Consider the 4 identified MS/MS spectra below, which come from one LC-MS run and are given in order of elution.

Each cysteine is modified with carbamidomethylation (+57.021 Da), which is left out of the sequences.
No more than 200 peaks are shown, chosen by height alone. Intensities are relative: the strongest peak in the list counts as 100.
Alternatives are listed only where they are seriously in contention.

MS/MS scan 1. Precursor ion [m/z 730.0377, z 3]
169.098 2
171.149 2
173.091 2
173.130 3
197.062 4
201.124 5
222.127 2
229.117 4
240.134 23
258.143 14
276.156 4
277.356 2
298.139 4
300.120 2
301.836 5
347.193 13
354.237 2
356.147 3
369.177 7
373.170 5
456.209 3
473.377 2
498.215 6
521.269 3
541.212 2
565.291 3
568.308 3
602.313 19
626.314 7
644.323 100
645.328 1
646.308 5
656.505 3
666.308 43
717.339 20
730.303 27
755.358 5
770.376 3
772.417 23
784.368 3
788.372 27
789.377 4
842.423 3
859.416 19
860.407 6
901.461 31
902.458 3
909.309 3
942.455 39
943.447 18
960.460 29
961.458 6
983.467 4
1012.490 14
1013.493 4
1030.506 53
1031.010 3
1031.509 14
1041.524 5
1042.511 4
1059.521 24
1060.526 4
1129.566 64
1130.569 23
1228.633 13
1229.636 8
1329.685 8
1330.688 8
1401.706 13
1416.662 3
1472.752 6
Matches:
1) KEDTTAAAATVVEEKPAEAEK | 0.99
Fragment ions: y2 276.156, y3 347.193, y6 644.323, y7 772.417, y8 901.461, y9 1030.506, y10 1129.566, y10++ 565.291, y11 1228.633, y12 1329.685, b2 258.143, b3 373.170, b6 646.308, b7 717.339, b8 788.372, b9 859.416, b10 960.460, b11 1059.521, b14 1416.662, y6-H2O 626.314, y9-H2O 1012.490, b2-H2O 240.134, b3-NH3 356.147, b4-H2O 456.209, b8-H2O 770.376, b10-H2O 942.455, b11-H2O 1041.524, b11-NH3 1042.511, b11-H2O++ 521.269, internal PA 169.098, internal TA 173.091, internal TV-CO 173.130, internal TV 201.124, internal VE 229.117, internal PAE 298.139, internal PAEA 369.177, internal PAEAE 498.215, y6 iso1 645.328, b8 iso1 789.377, y8 iso1 902.458, b10 iso1 961.458, y9-H2O iso1 1013.493, y9 iso1 1031.509, b11 iso1 1060.526, y10 iso1 1130.569, y11 iso1 1229.636, y12 iso1 1330.688

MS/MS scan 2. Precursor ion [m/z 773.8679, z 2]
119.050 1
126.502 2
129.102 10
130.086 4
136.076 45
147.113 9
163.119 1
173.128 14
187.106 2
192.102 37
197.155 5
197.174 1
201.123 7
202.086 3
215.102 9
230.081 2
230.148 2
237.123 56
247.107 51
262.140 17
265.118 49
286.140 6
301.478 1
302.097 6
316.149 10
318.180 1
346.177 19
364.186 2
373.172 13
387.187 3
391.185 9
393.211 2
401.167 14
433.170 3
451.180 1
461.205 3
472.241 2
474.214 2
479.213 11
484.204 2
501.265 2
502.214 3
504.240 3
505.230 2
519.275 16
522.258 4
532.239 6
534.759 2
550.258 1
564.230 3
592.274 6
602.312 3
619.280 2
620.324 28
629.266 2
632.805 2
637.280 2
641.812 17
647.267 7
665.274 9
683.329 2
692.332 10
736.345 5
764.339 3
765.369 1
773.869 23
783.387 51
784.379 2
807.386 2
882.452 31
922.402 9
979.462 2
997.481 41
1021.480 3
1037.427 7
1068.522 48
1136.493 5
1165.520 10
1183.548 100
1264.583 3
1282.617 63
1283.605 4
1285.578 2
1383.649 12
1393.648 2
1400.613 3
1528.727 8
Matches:
1) YTVDADVYTKEDK | 0.99
Fragment ions: y1 147.113, y2 262.140, y3 391.185, y4 519.275, y5 620.324, y6 783.387, y7 882.452, y8 997.481, y9 1068.522, y9++ 534.759, y10 1183.548, y10++ 592.274, y11 1282.617, y11++ 641.812, y12 1383.649, y12++ 692.332, b2 265.118, b3 364.186, b4 479.213, b5 550.258, b6 665.274, b7 764.339, b11 1285.578, b12 1400.613, y1-H2O 129.102, y1-NH3 130.086, y3-H2O 373.172, y4-H2O 501.265, y5-H2O 602.312, y6-H2O 765.369, y8-H2O 979.462, y10-H2O 1165.520, y11-H2O 1264.583, y11-H2O++ 632.805, y12-H2O++ 683.329, b2-H2O 247.107, b3-H2O 346.177, b4-H2O 461.205, b5-H2O 532.239, b6-H2O 647.267, a2 237.123, a5 522.258, a6 637.280, a7 736.345, p++ 773.869, internal TV-CO 173.128, internal VD-CO 187.106, internal TV 201.123, internal VD 215.102, internal TK 230.148, internal VDA 286.140, internal DAD 302.097, internal TVD 316.149, internal TVDA 387.187, internal YTK 393.211, internal VDAD 401.167, Imm-Y 136.076

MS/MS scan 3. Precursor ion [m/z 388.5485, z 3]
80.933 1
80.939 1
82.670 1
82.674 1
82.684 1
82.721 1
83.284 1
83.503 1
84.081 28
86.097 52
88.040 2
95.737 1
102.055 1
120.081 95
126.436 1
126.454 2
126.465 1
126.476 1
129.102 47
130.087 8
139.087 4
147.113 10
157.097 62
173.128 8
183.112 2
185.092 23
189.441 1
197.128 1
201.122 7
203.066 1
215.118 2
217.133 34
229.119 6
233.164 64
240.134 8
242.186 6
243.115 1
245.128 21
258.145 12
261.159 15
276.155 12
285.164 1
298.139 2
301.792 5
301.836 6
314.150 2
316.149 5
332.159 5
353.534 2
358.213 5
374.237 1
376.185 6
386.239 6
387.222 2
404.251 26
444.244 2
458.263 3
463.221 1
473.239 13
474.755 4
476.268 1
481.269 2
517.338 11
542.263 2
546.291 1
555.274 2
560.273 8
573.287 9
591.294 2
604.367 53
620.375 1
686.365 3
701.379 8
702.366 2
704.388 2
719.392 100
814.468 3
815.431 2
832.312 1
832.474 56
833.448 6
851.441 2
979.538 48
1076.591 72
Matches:
1) SPFLDSLKEK | 0.99
Fragment ions: y1 147.113, y2 276.155, y3 404.251, y4 517.338, y5 604.367, y6 719.392, y7 832.474, y8 979.538, y9 1076.591, b2 185.092, b3 332.159, b5 560.273, y1-H2O 129.102, y1-NH3 130.087, y2-H2O 258.145, y3-H2O 386.239, y6-H2O 701.379, y6-NH3 702.366, y7-H2O 814.468, y8-H2O++ 481.269, b3-H2O 314.150, b5-H2O 542.263, a2 157.097, internal SL-CO 173.128, internal SL-H2O 183.112, internal SL 201.122, internal DS 203.066, internal PF-CO 217.133, internal LD 229.119, internal FL-CO 233.164, internal LK 242.186, internal PF 245.128, internal FL 261.159, internal LDS-H2O 298.139, internal LDS 316.149, internal PFL 358.213, internal FLD 376.185, internal DSLK 444.244, internal SLKE 458.263, internal FLDS 463.221, internal PFLD 473.239, Imm-K-NH3 84.081, Imm-L/I 86.097, Imm-D 88.040, Imm-E 102.055, Imm-F 120.081

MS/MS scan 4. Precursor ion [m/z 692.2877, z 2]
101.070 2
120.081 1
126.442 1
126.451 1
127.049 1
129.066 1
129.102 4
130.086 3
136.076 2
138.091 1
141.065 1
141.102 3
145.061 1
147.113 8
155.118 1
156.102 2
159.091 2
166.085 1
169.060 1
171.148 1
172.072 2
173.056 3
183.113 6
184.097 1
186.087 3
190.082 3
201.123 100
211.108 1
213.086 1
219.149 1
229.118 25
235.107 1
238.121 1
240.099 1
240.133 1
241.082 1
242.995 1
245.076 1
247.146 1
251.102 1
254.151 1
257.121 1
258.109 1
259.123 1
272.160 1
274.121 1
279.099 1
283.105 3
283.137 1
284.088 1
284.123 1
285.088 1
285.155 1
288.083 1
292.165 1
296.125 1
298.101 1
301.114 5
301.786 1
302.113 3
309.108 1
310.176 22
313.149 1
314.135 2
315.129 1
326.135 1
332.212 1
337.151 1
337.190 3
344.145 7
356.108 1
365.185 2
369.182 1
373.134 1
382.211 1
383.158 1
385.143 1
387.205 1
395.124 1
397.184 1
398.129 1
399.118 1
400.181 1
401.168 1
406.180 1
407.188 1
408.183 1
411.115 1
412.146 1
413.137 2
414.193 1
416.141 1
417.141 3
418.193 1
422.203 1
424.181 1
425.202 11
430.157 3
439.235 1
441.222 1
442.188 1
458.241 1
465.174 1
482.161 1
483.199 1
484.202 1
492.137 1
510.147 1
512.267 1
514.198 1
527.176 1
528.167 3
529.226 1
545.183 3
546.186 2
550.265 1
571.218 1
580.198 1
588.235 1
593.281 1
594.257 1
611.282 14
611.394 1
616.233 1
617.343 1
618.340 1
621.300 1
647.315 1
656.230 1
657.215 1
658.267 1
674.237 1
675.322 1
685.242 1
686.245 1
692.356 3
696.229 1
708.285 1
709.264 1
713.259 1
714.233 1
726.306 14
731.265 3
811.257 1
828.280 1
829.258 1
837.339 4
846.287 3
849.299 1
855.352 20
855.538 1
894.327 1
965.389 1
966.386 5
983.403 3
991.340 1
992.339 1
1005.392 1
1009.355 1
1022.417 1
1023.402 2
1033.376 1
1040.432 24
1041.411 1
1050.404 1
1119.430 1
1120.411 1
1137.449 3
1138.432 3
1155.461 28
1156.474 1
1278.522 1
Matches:
1) DLDGQEDWDYK | 0.99
Fragment ions: y1 147.113, y2 310.176, y3 425.202, y4 611.282, y5 726.306, y6 855.352, y7 983.403, y8 1040.432, y9 1155.461, b2 229.118, b3 344.145, b4 401.168, b5 529.226, b6 658.267, y1-H2O 129.102, y1-NH3 130.086, y2-H2O 292.165, y3-H2O 407.188, y4-NH3 594.257, y6-H2O 837.339, y7-NH3 966.386, y7-H2O++ 483.199, y8-H2O 1022.417, y8-NH3 1023.402, y9-H2O 1137.449, y9-NH3 1138.432, b2-H2O 211.108, b3-H2O 326.135, b4-H2O 383.158, a2 201.123, internal DG-CO 145.061, internal DG 173.056, internal GQ 186.087, internal QE-H2O 240.099, internal ED 245.076, internal DY-CO 251.102, internal QE 258.109, internal DW-CO 274.121, internal DY 279.099, internal DGQ 301.114, internal DW 302.113, internal GQE 315.129, internal QED 373.134, internal DWD 417.141, internal DGQE 430.157, internal WDY 465.174, internal EDWD 546.186, Imm-Q 101.070, Imm-Y 136.076, Imm-W 159.091, y9 iso1 1156.474

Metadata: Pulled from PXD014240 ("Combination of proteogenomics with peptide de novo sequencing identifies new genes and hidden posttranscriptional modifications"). The sample was sourced from Sordaria macrospora. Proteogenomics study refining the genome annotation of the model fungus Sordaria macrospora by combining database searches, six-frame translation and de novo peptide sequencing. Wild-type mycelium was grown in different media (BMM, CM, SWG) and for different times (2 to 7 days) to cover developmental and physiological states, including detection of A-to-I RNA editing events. Sample conditions: strain: R19027 (wild type); genotype: wild type; genome: PRJNA391581; material: mycelium; time: 7 days; medium: BMM liquid medium; method: trypsin digestion, pH 8. The protease here was trypsin.